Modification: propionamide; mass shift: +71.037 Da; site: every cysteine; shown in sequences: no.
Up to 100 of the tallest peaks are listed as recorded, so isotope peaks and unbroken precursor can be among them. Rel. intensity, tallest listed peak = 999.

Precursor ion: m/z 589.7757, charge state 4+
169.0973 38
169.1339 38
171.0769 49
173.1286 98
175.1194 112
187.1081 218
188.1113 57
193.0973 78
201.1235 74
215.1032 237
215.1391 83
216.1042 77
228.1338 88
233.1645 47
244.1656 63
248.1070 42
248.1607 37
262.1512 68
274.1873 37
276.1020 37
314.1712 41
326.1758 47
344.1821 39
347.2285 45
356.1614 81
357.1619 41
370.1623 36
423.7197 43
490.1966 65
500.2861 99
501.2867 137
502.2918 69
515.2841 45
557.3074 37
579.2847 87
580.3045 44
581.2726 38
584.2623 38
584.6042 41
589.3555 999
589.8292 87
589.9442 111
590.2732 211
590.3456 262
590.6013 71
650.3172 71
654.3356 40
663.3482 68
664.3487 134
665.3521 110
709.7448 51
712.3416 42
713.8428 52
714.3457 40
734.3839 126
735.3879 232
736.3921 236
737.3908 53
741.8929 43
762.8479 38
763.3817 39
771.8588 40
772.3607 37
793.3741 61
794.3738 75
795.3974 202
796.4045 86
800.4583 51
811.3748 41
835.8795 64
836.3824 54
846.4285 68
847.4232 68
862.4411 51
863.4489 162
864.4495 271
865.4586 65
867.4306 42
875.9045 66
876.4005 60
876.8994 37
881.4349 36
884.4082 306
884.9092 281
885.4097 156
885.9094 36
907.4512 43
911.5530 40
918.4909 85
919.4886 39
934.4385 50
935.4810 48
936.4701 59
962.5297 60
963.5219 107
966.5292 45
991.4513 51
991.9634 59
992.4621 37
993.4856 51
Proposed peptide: CTVDVPEDLREACANENAHK (90%)
Formula: C95H154N30O36S2
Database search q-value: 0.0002
Taxon: Homo sapiens
Precursor neutral mass: 2355.074 Da
Order not shown by the fragments: C1-T2, E7-D8, L9-A14, N15-K20
Assigned peaks:
712.3416 → y6
713.8428 → y12^2+
835.8795 → y14^2+
884.4082 → y15^2+
991.4513 → y17^2+
276.1020 → b2
490.1966 → b4
581.2726 → y5-17
762.8479 → y13-17^2+
875.9045 → y15-17^2+
248.1070 → a2
714.3457 → y12^2+ iso1
836.3824 → y14^2+ iso1
876.4005 → y15-17^2+ iso1
876.8994 → y15-17^2+ iso2
884.9092 → y15^2+ iso1
885.4097 → y15^2+ iso2
885.9094 → y15^2+ iso3

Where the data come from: The origin of the sample is Homo sapiens. Protease used: trypsin. Setup: Q Exactive HF, HCD.